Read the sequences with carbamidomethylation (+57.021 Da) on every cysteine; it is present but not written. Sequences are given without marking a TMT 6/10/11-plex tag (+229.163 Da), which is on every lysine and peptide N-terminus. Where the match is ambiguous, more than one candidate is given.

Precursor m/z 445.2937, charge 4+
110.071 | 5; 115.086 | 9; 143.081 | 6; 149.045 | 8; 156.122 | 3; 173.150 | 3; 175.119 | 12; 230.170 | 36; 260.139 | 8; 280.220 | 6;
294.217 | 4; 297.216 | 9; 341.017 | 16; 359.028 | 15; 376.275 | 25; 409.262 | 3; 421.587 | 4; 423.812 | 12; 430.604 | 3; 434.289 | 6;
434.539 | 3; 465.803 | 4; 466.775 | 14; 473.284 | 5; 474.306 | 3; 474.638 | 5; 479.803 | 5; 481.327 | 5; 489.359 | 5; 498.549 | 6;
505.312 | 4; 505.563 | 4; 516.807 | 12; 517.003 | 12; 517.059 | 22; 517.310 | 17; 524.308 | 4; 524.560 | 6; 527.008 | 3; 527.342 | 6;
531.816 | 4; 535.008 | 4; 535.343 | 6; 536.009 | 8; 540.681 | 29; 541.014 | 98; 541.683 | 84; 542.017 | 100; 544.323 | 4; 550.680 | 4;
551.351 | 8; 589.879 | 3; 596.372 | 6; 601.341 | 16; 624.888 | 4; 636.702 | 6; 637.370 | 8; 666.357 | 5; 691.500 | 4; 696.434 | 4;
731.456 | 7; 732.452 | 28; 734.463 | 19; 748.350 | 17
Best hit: KTEDKIK (good, 90%)
Modifications: only the fixed ones | Elemental formula: C69[13C]16H148N14[15N]4O21 | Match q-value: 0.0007
Marked peaks:
110.071 | 5 ?; 115.086 | 9 ?; 143.081 | 6 ?; 149.045 | 8 ?; 156.122 | 3 ?; 173.150 | 3 ?; 175.119 | 12 ?; 230.170 | 36 whole tag; 260.139 | 8 ?; 280.220 | 6 ?;
294.217 | 4 b1(2+); 297.216 | 9 ?; 341.017 | 16 ?; 359.028 | 15 ?; 376.275 | 25 y1; 409.262 | 3 b3(2+); 421.587 | 4 ?; 423.812 | 12 y3(2+); 430.604 | 3 b5(3+); 434.289 | 6 ?;
434.539 | 3 ?; 465.803 | 4 ?; 466.775 | 14 b4(2+); 473.284 | 5 ?; 474.306 | 3 ?; 474.638 | 5 ?; 479.803 | 5 ?; 481.327 | 5 y4(2+); 489.359 | 5 y2; 498.549 | 6 ?;
505.312 | 4 ?; 505.563 | 4 ?; 516.807 | 12 ?; 517.003 | 12 ?; 517.059 | 22 ?; 517.310 | 17 ?; 524.308 | 4 ?; 524.560 | 6 ?; 527.008 | 3 ?; 527.342 | 6 ?;
531.816 | 4 ?; 535.008 | 4 ?; 535.343 | 6 ?; 536.009 | 8 ?; 540.681 | 29 ?; 541.014 | 98 ?; 541.683 | 84 ?; 542.017 | 100 ?; 544.323 | 4 ?; 550.680 | 4 ?;
551.351 | 8 ?; 589.879 | 3 ?; 596.372 | 6 y6(2+); 601.341 | 16 ?; 624.888 | 4 ?; 636.702 | 6 ?; 637.370 | 8 ?; 666.357 | 5 ?; 691.500 | 4 ?; 696.434 | 4 ?;
731.456 | 7 ?; 732.452 | 28 ?; 734.463 | 19 ?; 748.350 | 17 ?

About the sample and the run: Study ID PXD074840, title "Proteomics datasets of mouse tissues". Derived from Mus musculus. Experimental condition: strain: C57BL/6N; sex: male and female mixed in TMT set. The sample was digested using trypsin. The mass spectrometer used was Orbitrap Exploris 240, with HCD as the fragmentation method.